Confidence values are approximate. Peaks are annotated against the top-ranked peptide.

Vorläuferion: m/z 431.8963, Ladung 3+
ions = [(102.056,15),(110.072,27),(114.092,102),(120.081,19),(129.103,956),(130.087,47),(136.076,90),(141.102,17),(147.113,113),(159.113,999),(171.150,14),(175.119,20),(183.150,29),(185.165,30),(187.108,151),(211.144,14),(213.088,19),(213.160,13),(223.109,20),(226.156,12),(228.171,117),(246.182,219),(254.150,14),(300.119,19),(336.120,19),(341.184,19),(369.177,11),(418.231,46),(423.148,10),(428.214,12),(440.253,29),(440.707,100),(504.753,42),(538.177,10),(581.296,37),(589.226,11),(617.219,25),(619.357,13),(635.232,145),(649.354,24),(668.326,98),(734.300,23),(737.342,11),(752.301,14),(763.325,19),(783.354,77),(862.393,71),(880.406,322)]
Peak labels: 159.113 [a2], 129.103 [y1-H2O], 880.406 [y8], 246.182 [y2], 187.108 [b2], 635.232 [internal PN[Deamidated]SYGD], 228.171 [y2-H2O], 147.113 [y1], 440.707 [y8++], 668.326 [y6], 136.076 [imm Y], 783.354 [y7], 862.393 [y8-H2O], 130.087 [y1-NH3], 418.231 [y4], 504.753 [y9++], 581.296 [y5], 440.253 [internal VKPN[Deamidated]], 213.088 [internal PN[Deamidated]], 336.120 [internal YGD], 341.184 [internal KPN[Deamidated]], 300.119 [internal PN[Deamidated]S], 226.156 [internal KP], 428.214 [internal KPN[Deamidated]S]
Potential peptides:
1. SVVKPN[Deamidated]SYGDVK (very strong)
Mods: deamidation on N6 | Elemental formula: C57H92N14O20 | Mass error: +4.5 ppm | Matched intensity: 88% | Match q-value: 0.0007 | Precursor neutral mass: 1292.667 Da

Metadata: Peptides were generated by digestion with trypsin. The measurements used Q Exactive as the mass spectrometer and HCD for fragmentation.